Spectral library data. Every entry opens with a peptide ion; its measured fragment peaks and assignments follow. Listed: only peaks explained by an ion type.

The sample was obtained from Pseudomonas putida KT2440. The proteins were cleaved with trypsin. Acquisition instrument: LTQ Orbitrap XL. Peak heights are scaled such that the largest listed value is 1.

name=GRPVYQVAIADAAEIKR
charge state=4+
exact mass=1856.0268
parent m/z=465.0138
ProductMz | INTENSITY | annotation
136.076 | 0.83 | imm(Y)
157.133 | 0.84 | internal AI-CO
175.119 | 0.21 | y1
185.129 | 0.29 | internal AI
344.212 | 0.12 | y6++
351.190 | 0.27 | b6++
382.255 | 0.12 | a4
401.727 | 0.14 | y7++
410.251 | 0.67 | b4
416.301 | 0.06 | y3
437.243 | 0.77 | y8++
493.786 | 0.33 | y9++
529.301 | 0.25 | y10++
545.334 | 0.26 | y4
573.311 | 0.43 | b5
616.379 | 0.35 | y5
687.415 | 0.47 | y6
701.371 | 0.70 | b6
802.438 | 0.62 | y7
873.478 | 1.00 | y8
Reliability: 99%